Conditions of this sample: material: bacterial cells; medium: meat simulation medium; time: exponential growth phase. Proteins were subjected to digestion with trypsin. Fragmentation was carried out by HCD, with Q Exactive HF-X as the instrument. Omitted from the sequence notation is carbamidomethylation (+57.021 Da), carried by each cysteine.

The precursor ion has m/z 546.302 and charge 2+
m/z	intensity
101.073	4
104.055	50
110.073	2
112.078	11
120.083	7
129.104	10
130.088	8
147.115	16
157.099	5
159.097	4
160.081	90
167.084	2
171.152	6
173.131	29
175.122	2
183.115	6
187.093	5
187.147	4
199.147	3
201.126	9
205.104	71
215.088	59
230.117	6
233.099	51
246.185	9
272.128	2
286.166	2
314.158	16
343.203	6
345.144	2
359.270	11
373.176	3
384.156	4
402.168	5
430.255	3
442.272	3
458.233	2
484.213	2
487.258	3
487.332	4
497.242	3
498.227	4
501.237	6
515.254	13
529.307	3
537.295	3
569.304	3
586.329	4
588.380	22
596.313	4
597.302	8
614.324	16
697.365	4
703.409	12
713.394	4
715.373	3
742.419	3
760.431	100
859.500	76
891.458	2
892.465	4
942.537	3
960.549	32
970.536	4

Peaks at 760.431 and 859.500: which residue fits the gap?
The interval measures 99.069 and matches valine (V), residue mass 99.068.

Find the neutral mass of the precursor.
It comes to 1090.589 Da, via (m/z − 1.00728) × 2.

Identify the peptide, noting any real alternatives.
MTVGDTQLVK, secure

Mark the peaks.
760.431 y7; 859.500 y8; 205.104 a2; 215.088 b2-H2O; 233.099 b2; 104.055 imm. M; 960.549 y9; 173.131 TV-CO internal; 588.380 y5; 314.158 b3-H2O; 147.115 y1; 703.409 y6; 359.270 y3; 129.104 y1-H2O; 201.126 TV internal; 246.185 y2; 130.088 y1-NH3; 230.117 TQ internal; 343.203 y6-H2O²⁺; 183.115 TV-H2O internal; 157.099 VG internal; 402.168 GDTQ internal; 487.332 y4; 101.073 imm. Q; 537.295 parent-H2O²⁺; 442.272 TQLV internal; 430.255 y8²⁺; 373.176 TVGD internal; 742.419 y7-H2O; 942.537 y9-H2O; 458.233 DTQL internal; 272.128 VGD internal; 345.144 DTQ internal

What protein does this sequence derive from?
Glyceraldehyde-3-phosphate dehydrogenase (gap, A0A1D2K175, Brochothrix thermosphacta), residues 302 to 311; number of other genes with the same peptide: 1.

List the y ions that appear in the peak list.
y1, y2, y3, y4, y5, y6, y7, y8 and y9.

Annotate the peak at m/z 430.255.
That's y8²⁺ at m/z 430.255, in other words the last 8 residues (VGDTQLVK), charge 2+.